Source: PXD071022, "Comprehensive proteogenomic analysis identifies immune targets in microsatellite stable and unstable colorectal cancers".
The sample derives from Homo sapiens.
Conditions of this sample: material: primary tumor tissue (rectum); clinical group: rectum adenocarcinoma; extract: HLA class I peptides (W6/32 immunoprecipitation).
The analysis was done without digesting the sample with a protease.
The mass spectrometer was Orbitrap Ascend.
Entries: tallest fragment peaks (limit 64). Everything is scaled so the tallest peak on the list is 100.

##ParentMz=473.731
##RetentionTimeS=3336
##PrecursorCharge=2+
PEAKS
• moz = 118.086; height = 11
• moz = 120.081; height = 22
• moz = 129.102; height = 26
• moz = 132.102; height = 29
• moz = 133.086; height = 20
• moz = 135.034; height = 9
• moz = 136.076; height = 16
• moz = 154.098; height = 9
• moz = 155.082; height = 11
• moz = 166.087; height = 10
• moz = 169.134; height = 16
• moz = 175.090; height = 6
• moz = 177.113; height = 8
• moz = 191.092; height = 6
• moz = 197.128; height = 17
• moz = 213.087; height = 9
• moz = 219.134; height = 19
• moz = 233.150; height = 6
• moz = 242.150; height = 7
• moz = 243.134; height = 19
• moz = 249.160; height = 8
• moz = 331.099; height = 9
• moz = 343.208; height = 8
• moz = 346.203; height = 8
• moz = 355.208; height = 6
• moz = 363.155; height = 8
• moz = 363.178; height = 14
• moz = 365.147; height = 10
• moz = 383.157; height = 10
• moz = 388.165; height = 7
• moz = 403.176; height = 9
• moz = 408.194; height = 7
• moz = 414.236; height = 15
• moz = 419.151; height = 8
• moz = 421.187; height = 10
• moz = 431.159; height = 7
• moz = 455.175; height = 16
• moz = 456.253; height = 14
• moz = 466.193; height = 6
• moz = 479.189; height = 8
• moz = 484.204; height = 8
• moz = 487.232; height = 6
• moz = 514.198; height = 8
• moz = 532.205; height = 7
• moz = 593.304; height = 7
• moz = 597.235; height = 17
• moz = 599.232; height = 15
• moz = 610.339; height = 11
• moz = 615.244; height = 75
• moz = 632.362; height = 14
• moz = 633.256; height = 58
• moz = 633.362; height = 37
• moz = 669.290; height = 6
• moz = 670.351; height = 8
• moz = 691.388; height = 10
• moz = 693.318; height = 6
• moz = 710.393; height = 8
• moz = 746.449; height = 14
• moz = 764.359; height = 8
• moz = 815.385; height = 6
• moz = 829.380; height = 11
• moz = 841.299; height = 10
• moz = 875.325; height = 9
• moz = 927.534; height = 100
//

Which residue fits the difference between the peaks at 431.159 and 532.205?
The separation is 101.046, consistent with threonine (T) at residue mass 101.048.

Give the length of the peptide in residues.
The peptide is 9 residues long.

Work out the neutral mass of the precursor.
945.447 Da, where the mass equals 2 times (m/z − 1.00728).

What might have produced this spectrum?
#1 MPDSTTPVV	probable

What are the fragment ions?
118.086  y1
431.159  b4
514.198  b5-H2O
532.205  b5
615.244  b6-H2O
633.256  b6
829.380  b8

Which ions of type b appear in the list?
b4, b5, b6 and b8.

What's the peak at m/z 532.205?
m/z 532.205 = b5; the first 5 residues (MPDST), charge 1+.

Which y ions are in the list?
y1.

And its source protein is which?
Mucin-17 (MUC17, Q685J3), residues 929 to 937.